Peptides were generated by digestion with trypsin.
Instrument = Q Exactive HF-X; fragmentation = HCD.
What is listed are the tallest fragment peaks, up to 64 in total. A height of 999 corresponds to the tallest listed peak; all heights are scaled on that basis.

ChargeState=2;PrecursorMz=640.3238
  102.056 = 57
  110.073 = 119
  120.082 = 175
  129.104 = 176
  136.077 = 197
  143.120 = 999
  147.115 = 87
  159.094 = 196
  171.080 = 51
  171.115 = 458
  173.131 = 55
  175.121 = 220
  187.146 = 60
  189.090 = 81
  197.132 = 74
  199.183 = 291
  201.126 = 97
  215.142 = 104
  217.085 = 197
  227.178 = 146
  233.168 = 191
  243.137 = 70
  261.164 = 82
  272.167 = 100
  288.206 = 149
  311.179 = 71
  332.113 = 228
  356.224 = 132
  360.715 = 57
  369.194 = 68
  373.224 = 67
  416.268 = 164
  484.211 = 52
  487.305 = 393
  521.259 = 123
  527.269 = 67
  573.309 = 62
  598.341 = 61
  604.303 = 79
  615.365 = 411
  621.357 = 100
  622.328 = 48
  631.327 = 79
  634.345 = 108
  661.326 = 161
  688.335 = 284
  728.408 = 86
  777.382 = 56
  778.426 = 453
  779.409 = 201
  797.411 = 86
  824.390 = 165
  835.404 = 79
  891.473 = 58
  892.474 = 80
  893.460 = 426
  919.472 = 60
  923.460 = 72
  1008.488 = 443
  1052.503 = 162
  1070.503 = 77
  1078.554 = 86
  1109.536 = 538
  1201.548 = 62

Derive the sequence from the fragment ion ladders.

Converting the precursor at m/z 640.3238 (2+) to neutral mass gives 1278.633 Da.

y-ion ladder, read starting at the C-terminus, from H2O plus a proton (19.018):
y1 175.121: +156.103 = R
y2 288.206: +113.085 = L/I
y3 416.268: +128.062 = Q
y4 487.305: +71.037 = A
y5 615.365: +128.060 = Q
y6 778.426: +163.061 = Y
y7 893.460: +115.034 = D
y8 1008.488: +115.028 = D
y9 1109.536: +101.048 = T
End of the y ladder to MH+: 170.10 = perhaps A + V, or G + L/I (order unknown)

From a start of one proton (1.007), the b ions read from the N-terminal end:
b2 171.115: +170.108 = perhaps A + V, or G + L/I (order unknown)
b3 272.167: +101.052 = T

The steps fix [170.108]TDDYQAQLR, where a mass stands for residues that they leave open. I and L are not distinguished.

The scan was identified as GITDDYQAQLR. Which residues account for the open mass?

GI accounts for the 170.108 gap (calc. 170.106).
Calculated mass 1278.620 Da; observed 1278.633 Da.

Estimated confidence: firm
Marked peaks:
175.121 y1
288.206 y2
416.268 y3
487.305 y4
615.365 y5
778.426 y6
893.460 y7
1008.488 y8
1109.536 y9
171.115 b2
272.167 b3
598.341 y5-NH3
484.211 b5-H2O
143.120 a2
187.146 int. IT-CO
189.090 int. TD-CO
197.132 int. IT-H2O
215.142 int. IT
217.085 int. TD
332.113 int. TDD
136.077 Imm-Y
Likely interfering peptide: IIEVYGPESSGK, charge 2, m/z 639.84; its peaks: y1 147.115, b2 227.178, b3 356.224, y6 604.303, y7 661.326, y8 824.390, y9 923.460, y10 1052.503